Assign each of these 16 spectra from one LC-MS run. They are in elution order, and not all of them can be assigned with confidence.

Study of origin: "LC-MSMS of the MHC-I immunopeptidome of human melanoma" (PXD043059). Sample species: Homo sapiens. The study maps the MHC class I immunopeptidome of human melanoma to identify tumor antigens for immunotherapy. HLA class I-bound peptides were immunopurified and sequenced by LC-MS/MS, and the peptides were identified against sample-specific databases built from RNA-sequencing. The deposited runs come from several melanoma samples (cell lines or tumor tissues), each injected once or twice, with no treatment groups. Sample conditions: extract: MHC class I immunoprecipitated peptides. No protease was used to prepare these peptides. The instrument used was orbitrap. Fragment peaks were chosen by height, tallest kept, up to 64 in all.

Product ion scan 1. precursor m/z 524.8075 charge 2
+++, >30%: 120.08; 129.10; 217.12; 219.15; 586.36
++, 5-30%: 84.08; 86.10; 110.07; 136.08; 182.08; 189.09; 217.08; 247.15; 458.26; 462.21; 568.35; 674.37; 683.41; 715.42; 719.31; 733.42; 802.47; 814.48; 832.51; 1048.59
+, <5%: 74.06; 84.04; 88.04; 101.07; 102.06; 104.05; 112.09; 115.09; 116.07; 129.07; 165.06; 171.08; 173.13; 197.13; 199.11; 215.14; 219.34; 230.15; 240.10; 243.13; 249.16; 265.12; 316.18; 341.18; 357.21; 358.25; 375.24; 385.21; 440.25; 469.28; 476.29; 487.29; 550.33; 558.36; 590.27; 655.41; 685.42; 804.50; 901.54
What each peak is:
| m/z | ion |
|---|---|
| 217.12 | y2 +PT |
| 316.18 | y3 +V |
| 674.37 | y6 +TKE |
| 802.47 | y7 +K |
| 901.54 | y8 +V |
| 247.15 | b2 +FV |
| 375.24 | b3 +K |
| 476.29 | b4 +T |
| 733.42 | b6 +KE |
| 102.06 | y1-H2O |
| 199.11 | y2-H2O |
| 715.42 | b6-H2O |
| 814.48 | b7-H2O |
| 219.15 | a2 |
| 197.13 | VP internal |
| 230.15 | KT internal |
| 357.21 | KEV internal |
| 358.25 | KTK internal |
| 458.26 | TKEV internal |
| 487.29 | KTKE internal |
| 74.06 | immonium T |
| 84.04 | immonium E-H2O |
| 84.08 | immonium K-NH3 |
| 120.08 | immonium F |
Candidate: FVKTKEVPT
Confidence in the match: highly likely, 95%
Backbone bonds with an ion: 6 of 8

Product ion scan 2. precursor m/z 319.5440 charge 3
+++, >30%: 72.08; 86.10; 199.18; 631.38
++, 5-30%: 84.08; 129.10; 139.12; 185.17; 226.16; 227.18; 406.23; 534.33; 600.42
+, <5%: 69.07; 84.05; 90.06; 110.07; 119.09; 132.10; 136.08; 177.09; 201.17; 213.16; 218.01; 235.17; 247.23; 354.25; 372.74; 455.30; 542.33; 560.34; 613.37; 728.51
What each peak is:
| m/z | ion |
|---|---|
| 90.06 | y1 +A |
| 177.09 | y2 +S |
| 406.23 | y4 +KT |
| 534.33 | y5 +K |
| 631.38 | y6 +P |
| 372.74 | y7^2 +L |
| 213.16 | b2 +VL |
| 613.37 | y6-H2O |
| 185.17 | a2 |
| 199.18 | LL-CO internal |
| 226.16 | PK internal |
| 227.18 | LL internal |
| 354.25 | PKK internal |
| 455.30 | PKKT internal |
| 542.33 | PKKTS internal |
| 72.08 | immonium V |
| 84.08 | immonium K-NH3 |
| 86.10 | immonium L/I |
Candidate: VLLPKKTSA
Confidence in the match: almost certain, 98%
Backbone bonds with an ion: 6 of 8

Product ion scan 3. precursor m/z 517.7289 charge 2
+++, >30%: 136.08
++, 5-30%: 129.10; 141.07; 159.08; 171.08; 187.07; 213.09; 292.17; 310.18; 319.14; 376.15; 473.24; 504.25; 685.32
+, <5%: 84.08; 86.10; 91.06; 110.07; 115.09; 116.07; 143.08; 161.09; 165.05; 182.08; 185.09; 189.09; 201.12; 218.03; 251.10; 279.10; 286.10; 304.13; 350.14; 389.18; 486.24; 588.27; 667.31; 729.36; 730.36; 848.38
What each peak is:
| m/z | ion |
|---|---|
| 182.08 | y1 +Y |
| 310.18 | y2 +K |
| 473.24 | y3 +Y |
| 588.27 | y4 +D |
| 685.32 | y5 +P |
| 848.38 | y6 +Y |
| 187.07 | b2 +AD |
| 350.14 | b3 +Y |
| 292.17 | y2-H2O |
| 667.31 | y5-H2O |
| 159.08 | a2 |
| 185.09 | PD-CO internal |
| 213.09 | PD internal |
| 251.10 | DY-CO internal |
| 279.10 | DY internal |
| 376.15 | DYP internal |
| 504.25 | PDYK internal |
| 84.08 | immonium K-NH3 |
| 136.08 | immonium Y |
Candidate: ADYPDYKY
Confidence in the match: almost certain, 98%
Backbone bonds with an ion: 6 of 7

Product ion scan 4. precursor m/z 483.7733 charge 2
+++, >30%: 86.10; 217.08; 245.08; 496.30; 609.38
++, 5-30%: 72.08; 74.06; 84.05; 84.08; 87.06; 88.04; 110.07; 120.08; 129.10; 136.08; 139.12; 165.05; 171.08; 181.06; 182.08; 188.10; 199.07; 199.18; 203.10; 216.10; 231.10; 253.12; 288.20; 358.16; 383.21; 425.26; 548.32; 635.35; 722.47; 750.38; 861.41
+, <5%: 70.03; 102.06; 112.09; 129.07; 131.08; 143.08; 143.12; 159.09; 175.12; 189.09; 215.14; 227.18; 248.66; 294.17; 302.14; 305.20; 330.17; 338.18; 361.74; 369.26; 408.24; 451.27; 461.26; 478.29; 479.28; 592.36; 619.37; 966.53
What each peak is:
| m/z | ion |
|---|---|
| 288.20 | y2 +RL |
| 425.26 | y3 +H |
| 496.30 | y4 +A |
| 248.66 | y4^2 |
| 609.38 | y5 +L |
| 305.20 | y5^2 |
| 722.47 | y6 +I |
| 361.74 | y6^2 |
| 245.08 | b2 +DE |
| 358.16 | b3 +I |
| 408.24 | y3-NH3 |
| 478.29 | y4-H2O |
| 479.28 | y4-NH3 |
| 592.36 | y5-NH3 |
| 88.04 | a1 |
| 217.08 | a2 |
| 330.17 | a3 |
| 199.18 | IL-CO internal |
| 227.18 | IL internal |
| 294.17 | HR internal |
| 84.05 | immonium E-H2O |
| 86.10 | immonium L/I |
| 102.06 | immonium E |
| 110.07 | immonium H |
| 112.09 | immonium R-NH3 |
Candidate: DEILAHRL
Confidence in the match: highly likely, 90%
Backbone bonds with an ion: 5 of 7

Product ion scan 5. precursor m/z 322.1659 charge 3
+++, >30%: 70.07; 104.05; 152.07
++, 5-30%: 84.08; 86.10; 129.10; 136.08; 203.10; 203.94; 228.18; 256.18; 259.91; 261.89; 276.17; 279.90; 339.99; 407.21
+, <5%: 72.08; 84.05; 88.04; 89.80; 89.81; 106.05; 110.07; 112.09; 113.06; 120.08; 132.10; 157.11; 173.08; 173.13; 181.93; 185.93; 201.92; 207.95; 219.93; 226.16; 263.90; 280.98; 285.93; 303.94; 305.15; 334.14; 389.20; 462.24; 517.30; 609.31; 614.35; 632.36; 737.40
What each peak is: no assignments
Candidate: unassigned

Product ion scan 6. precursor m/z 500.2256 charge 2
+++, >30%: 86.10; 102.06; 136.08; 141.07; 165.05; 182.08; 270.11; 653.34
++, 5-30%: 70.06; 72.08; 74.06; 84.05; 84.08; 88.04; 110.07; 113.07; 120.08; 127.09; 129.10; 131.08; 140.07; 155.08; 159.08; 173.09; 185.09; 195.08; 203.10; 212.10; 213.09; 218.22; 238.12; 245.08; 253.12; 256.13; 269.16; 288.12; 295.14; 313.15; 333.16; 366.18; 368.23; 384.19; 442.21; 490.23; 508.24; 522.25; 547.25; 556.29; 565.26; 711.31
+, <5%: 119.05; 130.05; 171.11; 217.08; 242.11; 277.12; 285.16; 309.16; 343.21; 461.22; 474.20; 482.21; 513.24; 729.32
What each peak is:
| m/z | ion |
|---|---|
| 182.08 | y1 +Y |
| 253.12 | y2 +A |
| 508.24 | y5 +PGT |
| 565.26 | y6 +G |
| 159.08 | b2 +GT |
| 288.12 | b3 +E |
| 490.23 | y5-H2O |
| 547.25 | y6-H2O |
| 141.07 | b2-H2O |
| 270.11 | b3-H2O |
| 474.20 | b5-H2O |
| 729.32 | b8-H2O |
| 131.08 | a2 |
| 127.09 | GP-CO internal |
| 155.08 | GP internal |
| 173.09 | TA internal |
| 212.10 | GPG internal |
| 238.12 | PGT-H2O internal |
| 256.13 | PGT internal |
| 277.12 | EF internal |
| 313.15 | GPGT internal |
| 74.06 | immonium T |
| 84.05 | immonium E-H2O |
| 102.06 | immonium E |
| 120.08 | immonium F |
| 136.08 | immonium Y |
Candidate: GTEFGPGTAY
Confidence in the match: highly likely, 95%
Backbone bonds with an ion: 6 of 9

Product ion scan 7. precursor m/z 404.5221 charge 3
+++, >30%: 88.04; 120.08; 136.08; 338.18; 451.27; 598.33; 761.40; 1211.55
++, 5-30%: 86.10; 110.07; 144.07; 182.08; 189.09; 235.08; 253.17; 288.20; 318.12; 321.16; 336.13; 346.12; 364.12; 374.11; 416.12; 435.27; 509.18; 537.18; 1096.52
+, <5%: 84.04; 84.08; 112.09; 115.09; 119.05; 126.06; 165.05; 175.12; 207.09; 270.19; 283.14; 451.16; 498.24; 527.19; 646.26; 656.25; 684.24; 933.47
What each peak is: no assignments
Candidate: unidentified

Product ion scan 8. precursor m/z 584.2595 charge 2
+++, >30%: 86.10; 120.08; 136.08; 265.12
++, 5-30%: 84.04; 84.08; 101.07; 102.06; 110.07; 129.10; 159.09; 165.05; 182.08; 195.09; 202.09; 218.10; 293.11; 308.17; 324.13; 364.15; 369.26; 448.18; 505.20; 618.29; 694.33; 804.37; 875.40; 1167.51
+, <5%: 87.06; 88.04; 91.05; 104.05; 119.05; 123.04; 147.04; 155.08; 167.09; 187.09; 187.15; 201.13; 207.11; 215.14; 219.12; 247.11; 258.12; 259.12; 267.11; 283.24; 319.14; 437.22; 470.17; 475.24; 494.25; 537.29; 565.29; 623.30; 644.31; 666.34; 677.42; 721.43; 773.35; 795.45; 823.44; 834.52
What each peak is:
| m/z | ion |
|---|---|
| 182.08 | y1 +Y |
| 448.18 | y3 +HE |
| 505.20 | y4 +G |
| 618.29 | y5 +L |
| 804.37 | y6 +W |
| 875.40 | y7 +A |
| 293.11 | b2 +YE |
| 364.15 | b3 +A |
| 265.12 | a2 |
| 1167.51 | precursor |
| 167.09 | GH-CO internal |
| 195.09 | GH internal |
| 258.12 | AW internal |
| 267.11 | HE internal |
| 308.17 | LGH internal |
| 324.13 | GHE internal |
| 437.22 | LGHE internal |
| 84.04 | immonium E-H2O |
| 86.10 | immonium L/I |
| 102.06 | immonium E |
| 110.07 | immonium H |
| 136.08 | immonium Y |
| 159.09 | immonium W |
Candidate: YEAWLGHEY
Confidence in the match: almost certain, 98%
Backbone bonds with an ion: 6 of 8

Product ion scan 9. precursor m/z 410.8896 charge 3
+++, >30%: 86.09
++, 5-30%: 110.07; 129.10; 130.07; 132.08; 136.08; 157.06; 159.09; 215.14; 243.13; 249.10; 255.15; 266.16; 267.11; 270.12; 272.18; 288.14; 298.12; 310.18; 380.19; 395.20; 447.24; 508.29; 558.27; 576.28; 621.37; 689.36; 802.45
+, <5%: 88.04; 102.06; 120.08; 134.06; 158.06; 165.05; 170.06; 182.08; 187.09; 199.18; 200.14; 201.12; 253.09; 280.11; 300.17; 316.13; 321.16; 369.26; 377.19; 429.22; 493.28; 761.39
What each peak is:
| m/z | ion |
|---|---|
| 182.08 | y1 +Y |
| 310.18 | y2 +K |
| 447.24 | y3 +H |
| 576.28 | y4 +E |
| 689.36 | y5 +I |
| 802.45 | y6 +L |
| 243.13 | b2 +IE |
| 429.22 | b3 +W |
| 558.27 | y4-H2O |
| 215.14 | a2 |
| 249.10 | EH-H2O internal |
| 266.16 | HK internal |
| 267.11 | EH internal |
| 272.18 | WL-CO internal |
| 288.14 | EW-CO internal |
| 298.12 | EW-H2O internal |
| 300.17 | WL internal |
| 316.13 | EW internal |
| 377.19 | EHK-H2O internal |
| 380.19 | IEH internal |
| 395.20 | EHK internal |
| 493.28 | LIEH internal |
| 508.29 | IEHK internal |
| 102.06 | immonium E |
| 110.07 | immonium H |
| 136.08 | immonium Y |
| 159.09 | immonium W |
Candidate: IEWLIEHKY
Confidence in the match: almost certain, 99%
Backbone bonds with an ion: 7 of 8

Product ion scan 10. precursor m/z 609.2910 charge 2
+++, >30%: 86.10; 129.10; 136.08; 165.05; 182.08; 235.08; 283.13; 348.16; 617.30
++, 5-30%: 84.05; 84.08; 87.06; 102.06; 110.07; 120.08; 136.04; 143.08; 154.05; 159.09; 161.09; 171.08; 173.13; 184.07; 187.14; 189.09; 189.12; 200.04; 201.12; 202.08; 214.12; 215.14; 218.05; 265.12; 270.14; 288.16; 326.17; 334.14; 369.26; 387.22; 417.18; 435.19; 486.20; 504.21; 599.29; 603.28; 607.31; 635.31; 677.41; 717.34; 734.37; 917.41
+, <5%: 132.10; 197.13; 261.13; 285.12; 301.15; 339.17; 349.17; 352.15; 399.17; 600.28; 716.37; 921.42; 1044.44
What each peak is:
| m/z | ion |
|---|---|
| 182.08 | y1 +Y |
| 283.13 | y2 +T |
| 235.08 | b2 +SM(+15.99) |
| 348.16 | b3 +I |
| 435.19 | b4 +S |
| 635.31 | b6 +SI |
| 734.37 | b7 +V |
| 265.12 | y2-H2O |
| 352.15 | y3-H2O |
| 171.08 | b2-CH4SO |
| 417.18 | b4-H2O |
| 504.21 | b5-H2O |
| 617.30 | b6-H2O |
| 716.37 | b7-H2O |
| 607.31 | a6 |
| 161.09 | ST-CO internal |
| 173.13 | IS-CO internal |
| 184.07 | NS-H2O internal |
| 189.09 | ST internal |
| 201.12 | IS internal |
| 202.08 | NS internal |
| 214.12 | VN internal |
| 261.13 | M(+15.99)I internal |
| 270.14 | ISS-H2O internal |
| 288.16 | ISS internal |
| 301.15 | VNS internal |
| 387.22 | SSIV internal |
| 86.10 | immonium L/I |
| 87.06 | immonium N |
| 136.08 | immonium Y |
Candidate: SM(+15.99)ISSIVNSTY
Confidence in the match: almost certain, 99%
Backbone bonds with an ion: 7 of 10

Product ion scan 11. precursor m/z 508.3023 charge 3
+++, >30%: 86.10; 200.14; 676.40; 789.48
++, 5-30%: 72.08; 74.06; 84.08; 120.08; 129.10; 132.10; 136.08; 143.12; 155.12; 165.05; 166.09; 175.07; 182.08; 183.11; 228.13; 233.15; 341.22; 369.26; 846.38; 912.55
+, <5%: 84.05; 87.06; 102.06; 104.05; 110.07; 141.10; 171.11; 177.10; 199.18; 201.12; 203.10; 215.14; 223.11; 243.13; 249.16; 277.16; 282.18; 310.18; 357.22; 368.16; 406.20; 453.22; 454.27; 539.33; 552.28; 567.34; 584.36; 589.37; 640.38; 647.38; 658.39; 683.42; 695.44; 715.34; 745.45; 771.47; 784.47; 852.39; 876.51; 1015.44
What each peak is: no assignments
Candidate: not identified

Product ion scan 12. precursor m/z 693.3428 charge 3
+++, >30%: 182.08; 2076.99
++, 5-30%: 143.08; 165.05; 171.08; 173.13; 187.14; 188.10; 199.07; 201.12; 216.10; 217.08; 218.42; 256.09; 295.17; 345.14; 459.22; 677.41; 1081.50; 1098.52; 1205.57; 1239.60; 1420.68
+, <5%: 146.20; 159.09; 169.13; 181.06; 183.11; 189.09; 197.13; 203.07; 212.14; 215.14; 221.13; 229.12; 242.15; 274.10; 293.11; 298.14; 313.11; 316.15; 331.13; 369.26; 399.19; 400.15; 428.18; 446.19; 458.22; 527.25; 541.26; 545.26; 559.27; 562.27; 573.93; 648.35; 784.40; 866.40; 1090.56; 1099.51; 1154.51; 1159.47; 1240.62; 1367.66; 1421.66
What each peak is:
| m/z | ion |
|---|---|
| 182.08 | y1 +Y |
| 295.17 | y2 +I |
| 527.25 | y4 +MT |
| 1420.68 | y13 |
| 216.10 | b2 +NT |
| 446.19 | b4 +TE |
| 559.27 | b5 +I |
| 199.07 | b2-NH3 |
| 428.18 | b4-H2O |
| 541.26 | b5-H2O |
| 188.10 | a2 |
| 331.13 | SAGD internal |
Candidate: NTTEIVTTSAGDYVVMTIY
Confidence in the match: highly likely, 90%
Backbone bonds with an ion: 7 of 18

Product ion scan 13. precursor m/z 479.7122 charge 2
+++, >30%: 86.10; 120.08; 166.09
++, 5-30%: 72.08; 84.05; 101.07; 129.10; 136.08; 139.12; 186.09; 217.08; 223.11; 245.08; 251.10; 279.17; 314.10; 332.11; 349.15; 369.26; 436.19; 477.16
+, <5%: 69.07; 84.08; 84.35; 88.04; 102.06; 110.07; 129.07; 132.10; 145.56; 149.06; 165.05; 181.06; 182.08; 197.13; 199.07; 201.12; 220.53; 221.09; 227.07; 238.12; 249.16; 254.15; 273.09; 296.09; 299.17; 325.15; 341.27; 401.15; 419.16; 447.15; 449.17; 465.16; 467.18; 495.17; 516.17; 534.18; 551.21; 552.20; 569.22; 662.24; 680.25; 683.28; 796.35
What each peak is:
| m/z | ion |
|---|---|
| 166.09 | y1 +F |
| 279.17 | y2 +I |
| 245.08 | b2 +DE |
| 332.11 | b3 +S |
| 495.17 | b4 +Y |
| 552.20 | b5 +G |
| 680.25 | b6 +Q |
| 227.07 | b2-H2O |
| 314.10 | b3-H2O |
| 477.16 | b4-H2O |
| 534.18 | b5-H2O |
| 662.24 | b6-H2O |
| 88.04 | a1 |
| 217.08 | a2 |
| 467.18 | a4 |
| 186.09 | GQ internal |
| 221.09 | YG internal |
| 223.11 | SY-CO internal |
| 251.10 | SY internal |
| 299.17 | GQI internal |
| 349.15 | YGQ internal |
| 436.19 | SYGQ internal |
| 84.05 | immonium E-H2O |
| 86.10 | immonium L/I |
| 101.07 | immonium Q |
| 102.06 | immonium E |
| 120.08 | immonium F |
| 136.08 | immonium Y |
Candidate: DESYGQIF
Confidence in the match: highly likely, 95%
Backbone bonds with an ion: 6 of 7

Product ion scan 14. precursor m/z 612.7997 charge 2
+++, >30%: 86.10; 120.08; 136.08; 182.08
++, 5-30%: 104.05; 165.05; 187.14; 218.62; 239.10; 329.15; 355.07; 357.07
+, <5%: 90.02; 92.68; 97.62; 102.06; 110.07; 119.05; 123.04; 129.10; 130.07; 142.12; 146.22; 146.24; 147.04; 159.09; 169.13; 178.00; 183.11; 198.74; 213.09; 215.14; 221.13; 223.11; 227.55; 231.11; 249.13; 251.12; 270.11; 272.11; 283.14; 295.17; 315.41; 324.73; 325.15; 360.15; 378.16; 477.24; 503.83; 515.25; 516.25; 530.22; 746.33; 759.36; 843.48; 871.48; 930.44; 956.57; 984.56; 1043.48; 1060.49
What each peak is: no assignments
Candidate: none found

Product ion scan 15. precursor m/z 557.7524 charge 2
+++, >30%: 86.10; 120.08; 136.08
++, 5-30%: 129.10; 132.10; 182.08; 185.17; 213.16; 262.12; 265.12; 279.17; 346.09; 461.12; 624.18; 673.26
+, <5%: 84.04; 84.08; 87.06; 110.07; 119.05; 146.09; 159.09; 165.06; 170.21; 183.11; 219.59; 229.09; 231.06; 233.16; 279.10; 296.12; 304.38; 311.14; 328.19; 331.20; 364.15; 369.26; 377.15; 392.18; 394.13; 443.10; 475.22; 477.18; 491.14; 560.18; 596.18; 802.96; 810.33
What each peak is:
| m/z | ion |
|---|---|
| 132.10 | y1 +L |
| 279.17 | y2 +F |
| 213.16 | b2 +IV |
| 328.19 | b3 +D |
| 673.26 | b6 +DDD |
| 185.17 | a2 |
| 231.06 | DD internal |
| 279.10 | DY internal |
| 311.14 | YF internal |
| 346.09 | DDD internal |
| 394.13 | DDY internal |
| 461.12 | DDDD internal |
| 86.10 | immonium L/I |
| 120.08 | immonium F |
| 136.08 | immonium Y |
Candidate: IVDDDDYFL
Confidence in the match: more likely than not, 70%

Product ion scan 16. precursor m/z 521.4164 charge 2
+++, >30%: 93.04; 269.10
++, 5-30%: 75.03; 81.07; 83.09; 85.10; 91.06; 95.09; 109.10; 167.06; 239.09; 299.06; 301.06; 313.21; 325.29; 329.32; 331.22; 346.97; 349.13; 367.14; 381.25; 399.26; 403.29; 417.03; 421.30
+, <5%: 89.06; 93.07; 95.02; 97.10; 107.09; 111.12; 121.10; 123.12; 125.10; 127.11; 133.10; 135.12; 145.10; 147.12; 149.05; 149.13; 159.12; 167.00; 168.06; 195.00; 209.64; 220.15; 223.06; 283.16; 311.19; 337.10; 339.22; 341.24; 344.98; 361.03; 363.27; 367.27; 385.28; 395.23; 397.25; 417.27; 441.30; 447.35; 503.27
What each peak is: no assignments
Candidate: unknown